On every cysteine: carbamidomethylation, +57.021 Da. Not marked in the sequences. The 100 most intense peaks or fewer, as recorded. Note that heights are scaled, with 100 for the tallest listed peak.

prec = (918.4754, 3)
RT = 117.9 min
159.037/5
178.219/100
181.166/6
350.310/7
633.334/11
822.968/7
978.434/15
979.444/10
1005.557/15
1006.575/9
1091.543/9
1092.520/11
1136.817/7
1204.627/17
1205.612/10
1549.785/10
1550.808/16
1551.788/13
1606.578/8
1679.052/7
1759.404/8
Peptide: HEPIGVCGQIIPWNFPLLMFAWK
Confidence in the match: 60%
Alternatives: other - 40%
Observed mass: 2752.404 Da
Peak labels:
633.33	b6
978.43	b9
979.44	b9 iso1
1005.56	y8
1091.54	b10
1204.63	b11
1549.79	y12

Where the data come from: Taxonomy: Homo sapiens. Recorded for this sample: strain: HEK293T; material: cells; genotype: mysterin RING finger mutant (H4014N) overexpression; extract: K-ε-GG ubiquitin remnant peptide enrichment. Protease: trypsin. Setup: Orbitrap Fusion Lumos, HCD.